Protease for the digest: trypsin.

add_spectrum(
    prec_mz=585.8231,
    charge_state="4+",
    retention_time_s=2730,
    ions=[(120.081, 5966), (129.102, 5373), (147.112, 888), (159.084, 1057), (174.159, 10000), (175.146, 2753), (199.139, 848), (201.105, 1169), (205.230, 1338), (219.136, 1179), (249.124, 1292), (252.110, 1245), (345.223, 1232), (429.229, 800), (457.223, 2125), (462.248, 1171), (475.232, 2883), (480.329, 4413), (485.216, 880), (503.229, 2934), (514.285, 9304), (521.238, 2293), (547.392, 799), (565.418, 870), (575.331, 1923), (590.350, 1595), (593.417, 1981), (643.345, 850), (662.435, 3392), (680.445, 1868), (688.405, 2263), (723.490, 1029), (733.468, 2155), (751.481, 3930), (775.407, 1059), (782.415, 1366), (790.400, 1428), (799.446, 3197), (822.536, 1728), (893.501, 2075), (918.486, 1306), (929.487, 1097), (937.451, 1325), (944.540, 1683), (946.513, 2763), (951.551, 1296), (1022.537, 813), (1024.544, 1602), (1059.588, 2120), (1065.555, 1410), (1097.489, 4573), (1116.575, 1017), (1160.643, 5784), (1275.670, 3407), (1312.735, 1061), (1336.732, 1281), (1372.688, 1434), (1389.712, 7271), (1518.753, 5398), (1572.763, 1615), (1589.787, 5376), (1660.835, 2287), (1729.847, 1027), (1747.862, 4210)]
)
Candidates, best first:
  RPLLISAAENDTIFPEELRR (confidence 99%)
PTMs: none | Monoisotopic mass: 2339.2597 Da | Explained intensity: 48% | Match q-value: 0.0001 | Precursor neutral mass: 2339.263 Da
Explained peaks:
m/z 799.446: y6
m/z 946.513: y7
m/z 1059.588: y8
m/z 1160.643: y9
m/z 1275.670: y10
m/z 1389.712: y11
m/z 1518.753: y12
m/z 1589.787: y13
m/z 1660.835: y14
m/z 1747.862: y15
m/z 480.329: b4
m/z 593.417: b5
m/z 680.445: b6
m/z 751.481: b7
m/z 951.551: b9
m/z 782.415: y6-NH3
m/z 929.487: y7-NH3
m/z 1372.688: y11-NH3
m/z 1572.763: y13-NH3
m/z 1729.847: y15-H2O
m/z 662.435: b6-H2O
m/z 733.468: b7-H2O
m/z 565.418: a5
m/z 723.490: a7
m/z 120.081: immonium F